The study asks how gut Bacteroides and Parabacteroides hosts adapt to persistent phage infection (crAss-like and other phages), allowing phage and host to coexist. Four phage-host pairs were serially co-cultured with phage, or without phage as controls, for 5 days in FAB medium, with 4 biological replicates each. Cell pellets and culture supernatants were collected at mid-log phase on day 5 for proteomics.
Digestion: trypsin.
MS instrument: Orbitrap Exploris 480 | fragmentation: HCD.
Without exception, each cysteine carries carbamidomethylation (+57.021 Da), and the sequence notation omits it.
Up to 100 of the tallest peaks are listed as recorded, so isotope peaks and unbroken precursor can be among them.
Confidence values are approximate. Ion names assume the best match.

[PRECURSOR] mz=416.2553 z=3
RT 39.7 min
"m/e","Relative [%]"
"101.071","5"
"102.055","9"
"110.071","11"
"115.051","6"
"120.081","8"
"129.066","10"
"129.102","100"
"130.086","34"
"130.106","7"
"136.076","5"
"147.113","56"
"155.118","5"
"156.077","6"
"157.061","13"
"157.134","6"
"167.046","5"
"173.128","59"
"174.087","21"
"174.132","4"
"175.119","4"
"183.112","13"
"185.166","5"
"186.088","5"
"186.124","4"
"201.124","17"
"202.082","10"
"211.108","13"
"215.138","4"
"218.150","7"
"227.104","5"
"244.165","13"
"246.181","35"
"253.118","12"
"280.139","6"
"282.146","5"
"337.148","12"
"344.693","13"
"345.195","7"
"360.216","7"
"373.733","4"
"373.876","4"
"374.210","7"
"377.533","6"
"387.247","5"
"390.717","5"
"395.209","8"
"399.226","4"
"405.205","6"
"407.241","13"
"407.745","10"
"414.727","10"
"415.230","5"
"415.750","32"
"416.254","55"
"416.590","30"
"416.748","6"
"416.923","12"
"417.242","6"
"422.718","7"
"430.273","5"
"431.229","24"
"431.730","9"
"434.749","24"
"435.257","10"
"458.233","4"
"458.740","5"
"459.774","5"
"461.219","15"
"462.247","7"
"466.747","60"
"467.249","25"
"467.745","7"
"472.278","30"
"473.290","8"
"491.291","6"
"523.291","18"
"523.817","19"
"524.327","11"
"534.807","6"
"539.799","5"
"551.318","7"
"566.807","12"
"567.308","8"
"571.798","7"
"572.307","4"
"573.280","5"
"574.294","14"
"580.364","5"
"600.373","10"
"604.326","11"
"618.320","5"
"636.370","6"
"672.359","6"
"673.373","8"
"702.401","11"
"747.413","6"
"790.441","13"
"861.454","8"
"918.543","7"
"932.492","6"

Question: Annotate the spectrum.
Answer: 147.113 is y1 | 246.181 is y2 | 636.370 is y5 | 790.441 is y7 | 918.543 is y8 | 459.774 is y8^2 | 523.817 is y9^2 | 580.364 is y10^2 | 387.247 is y10^3 | 201.124 is b2 | 129.102 is y1-18 | 130.086 is y1-17 | 183.112 is b2-18 | 173.128 is a2 | 416.254 is p^3 | 374.210 is PYI internal | 431.229 is GPYI internal | 136.076 is Y immonium | 130.106 is y1-18 13C | 174.132 is a2 13C | 416.590 is p^3 13C | 416.923 is p^3 13C2

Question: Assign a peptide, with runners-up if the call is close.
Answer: SLKKGPYINVK
Certainty: 0.99
Probably co-isolated: NSLANM(+15.99)KPEVK (3+, m/z 416.22): 202.082 is b2 | 472.278 is y4 | 600.373 is y5 | 861.454 is y7 | 932.492 is y8